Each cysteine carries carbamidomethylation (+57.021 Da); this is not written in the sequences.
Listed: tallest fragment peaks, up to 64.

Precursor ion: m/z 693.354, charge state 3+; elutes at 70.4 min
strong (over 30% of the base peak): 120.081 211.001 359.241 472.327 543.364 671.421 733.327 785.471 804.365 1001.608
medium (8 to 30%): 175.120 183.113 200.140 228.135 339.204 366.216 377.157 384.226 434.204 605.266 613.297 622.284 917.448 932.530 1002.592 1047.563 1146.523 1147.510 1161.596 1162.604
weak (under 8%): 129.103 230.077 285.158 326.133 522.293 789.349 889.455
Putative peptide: (-17.03)-QAGHLDQALNDFNQAIALR
Estimated probability: 99%
PTMs: cyclisation to pyroglutamate on the N-terminus
Bonds covered: 13 of 18
Protein: TPR domain protein (BruAb2_0269, Q579I1)
Residues: 160-178
Order taken from the database: Q1-H4, L5-D6, A17-L18
Ions assigned: b8 804.365 | y5 543.364 | y7 785.471 | imm. F 120.081 | b7 733.327 | y4 472.327 | y6 671.421 | y3 359.241 | b11 1146.523 | b9 917.448 | y1 175.120 | b6 605.266 | y8 932.530 | b4 377.157 | int. LN 228.135 | y10 1161.596 | int. LN-28 200.140 | y9 1047.563 | int. QAIA 384.226 | a9 889.455 | int. ND 230.077

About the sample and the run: Species of origin: Brucella abortus. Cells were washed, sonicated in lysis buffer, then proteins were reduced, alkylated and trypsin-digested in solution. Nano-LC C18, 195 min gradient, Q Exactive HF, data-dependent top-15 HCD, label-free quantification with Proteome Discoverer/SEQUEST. The protein sample was treated with trypsin for digestion.